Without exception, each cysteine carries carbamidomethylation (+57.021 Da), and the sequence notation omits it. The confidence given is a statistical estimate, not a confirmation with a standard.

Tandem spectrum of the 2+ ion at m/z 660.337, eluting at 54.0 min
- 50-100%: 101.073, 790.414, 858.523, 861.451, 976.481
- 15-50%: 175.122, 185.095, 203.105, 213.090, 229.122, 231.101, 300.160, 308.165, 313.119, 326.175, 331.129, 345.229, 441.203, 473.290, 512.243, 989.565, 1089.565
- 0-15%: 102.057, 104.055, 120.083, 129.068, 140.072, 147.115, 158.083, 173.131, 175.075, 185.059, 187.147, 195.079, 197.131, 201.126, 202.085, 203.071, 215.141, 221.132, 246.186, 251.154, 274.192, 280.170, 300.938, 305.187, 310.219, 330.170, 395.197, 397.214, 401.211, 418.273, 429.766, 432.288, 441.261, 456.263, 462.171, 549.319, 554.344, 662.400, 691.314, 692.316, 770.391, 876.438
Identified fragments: 175.12 y1, 274.19 y2, 345.23 y3, 473.29 y4, 790.41 y6, 861.45 y7, 976.48 y8, 1089.57 y9, 231.10 b2, 456.26 y4-NH3, 213.09 b2-H2O, 326.18 b3-H2O, 441.20 b4-H2O, 512.24 b5-H2O, 102.06 a1, 203.11 a2, 187.15 TL-CO internal, 197.13 TL-H2O internal, 201.13 LD-CO internal, 215.14 TL internal, 229.12 LD internal, 300.16 LDA internal, 330.17 TLD internal, 401.21 TLDA internal, 101.07 immonium Q, 104.06 immonium M
Peptide call: ETLDAMWQAVR (0.99)
Modified residues: none | Chemical formula: C57H90N16O18S | Calculated mass: 1318.6340 Da | Matched intensity: 61% | Protein: Oligoendopeptidase (CKN69_12740, A0A7Z8CXG3) | Location: 265-275 | Observed mass: 1318.659 Da
Likely co-fragmented peptide: DSQMPVLMLSAK [z=2] - 147.12 y1, 203.07 b2, 305.19 y3, 331.13 b3, 418.27 y4, 462.17 b4, 662.40 y6, 858.52 y8, 989.57 y9

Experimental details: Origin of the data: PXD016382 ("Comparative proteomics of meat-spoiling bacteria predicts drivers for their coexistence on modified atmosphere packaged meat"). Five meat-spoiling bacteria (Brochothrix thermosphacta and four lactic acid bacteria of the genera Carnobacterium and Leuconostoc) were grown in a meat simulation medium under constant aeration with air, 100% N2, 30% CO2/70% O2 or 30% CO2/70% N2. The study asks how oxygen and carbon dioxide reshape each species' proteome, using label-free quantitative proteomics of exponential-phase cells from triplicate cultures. Experimental condition: material: bacterial cells; medium: meat simulation medium; time: exponential growth phase. Digestion of the proteins employed trypsin. Fragment spectra were generated by HCD and measured on Q Exactive HF-X.